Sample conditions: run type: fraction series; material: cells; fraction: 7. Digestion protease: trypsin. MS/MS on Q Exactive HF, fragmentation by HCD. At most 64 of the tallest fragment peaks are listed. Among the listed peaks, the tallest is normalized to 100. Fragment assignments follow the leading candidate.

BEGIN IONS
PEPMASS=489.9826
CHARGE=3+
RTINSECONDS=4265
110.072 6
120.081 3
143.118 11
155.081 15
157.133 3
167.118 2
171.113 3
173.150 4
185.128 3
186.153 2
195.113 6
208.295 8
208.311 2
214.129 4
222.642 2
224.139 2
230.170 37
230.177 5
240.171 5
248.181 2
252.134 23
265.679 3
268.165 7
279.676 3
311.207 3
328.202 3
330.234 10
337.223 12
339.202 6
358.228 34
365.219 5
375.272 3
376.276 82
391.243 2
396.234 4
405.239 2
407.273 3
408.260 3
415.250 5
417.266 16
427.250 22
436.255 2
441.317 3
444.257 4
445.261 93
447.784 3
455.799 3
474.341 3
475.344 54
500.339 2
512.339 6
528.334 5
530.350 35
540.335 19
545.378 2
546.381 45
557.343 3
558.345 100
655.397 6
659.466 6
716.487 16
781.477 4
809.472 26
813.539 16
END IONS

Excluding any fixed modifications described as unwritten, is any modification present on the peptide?
Yes. Reportable: a TMT 6/10/11-plex tag on the N-terminus and a TMT 6/10/11-plex tag on K10.

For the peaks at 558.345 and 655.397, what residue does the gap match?
The separation is 97.052, consistent with proline (P) at residue mass 97.053.

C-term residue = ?
K, that is, lysine.

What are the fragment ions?
376.276  y1
475.344  y2
546.381  y3
659.466  y4
330.234  y4++
716.487  y5
813.539  y6
407.273  y6++
455.799  y7++
512.339  y8++
358.228  b1
445.261  b2
558.345  b3
655.397  b4
809.472  b6
427.250  b2-H2O
540.335  b3-H2O
417.266  a2
530.350  a3
781.477  a6
143.118  internal GL-CO
155.081  internal PG
157.133  internal LA-CO
167.118  internal PP-CO
171.113  internal GL
185.128  internal LA
195.113  internal PP
252.134  internal PPG
268.165  internal PGL
339.202  internal PGLA
365.219  internal LPPG
436.255  internal PPGLA
230.170  cleaved tag

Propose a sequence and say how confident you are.
[TMT6plex]-QSLPPGLAVK[TMT6plex] (99%)

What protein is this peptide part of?
Large ribosomal subunit protein eL38 (RPL38, P63173), residues 58 to 67.